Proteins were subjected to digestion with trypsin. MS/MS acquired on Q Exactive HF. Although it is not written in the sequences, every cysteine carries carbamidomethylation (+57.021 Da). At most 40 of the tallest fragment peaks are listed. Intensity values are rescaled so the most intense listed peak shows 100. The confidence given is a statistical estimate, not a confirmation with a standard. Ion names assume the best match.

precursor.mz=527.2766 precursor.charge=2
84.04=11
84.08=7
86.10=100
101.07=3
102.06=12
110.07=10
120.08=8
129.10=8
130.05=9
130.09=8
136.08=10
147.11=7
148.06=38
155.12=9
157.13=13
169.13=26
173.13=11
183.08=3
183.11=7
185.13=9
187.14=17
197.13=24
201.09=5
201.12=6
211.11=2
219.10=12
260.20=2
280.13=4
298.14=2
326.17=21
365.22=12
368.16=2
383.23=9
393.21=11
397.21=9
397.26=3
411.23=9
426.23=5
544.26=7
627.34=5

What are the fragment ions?
148.06	y1+
219.10	y2+
544.26	y5+
211.11	b2+
298.14	b3+
411.23	b4+
130.05	y1-H2O+
201.09	y2-H2O+
280.13	b3-H2O+
393.21	b4-H2O+
84.04	a1+
183.11	a2+
383.23	a4+
169.13	internal VP-CO
173.13	internal SI-CO
197.13	internal VP
201.12	internal SI
326.17	internal PVE
397.21	internal PVEA
86.10	immonium L/I
101.07	immonium Q
102.06	immonium E

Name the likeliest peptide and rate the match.
[Gln->pyro-Glu]-QVSIVPVEAE
Confidence: very strong, 99%
Next best: none

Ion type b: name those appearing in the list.
b2, b3 and b4.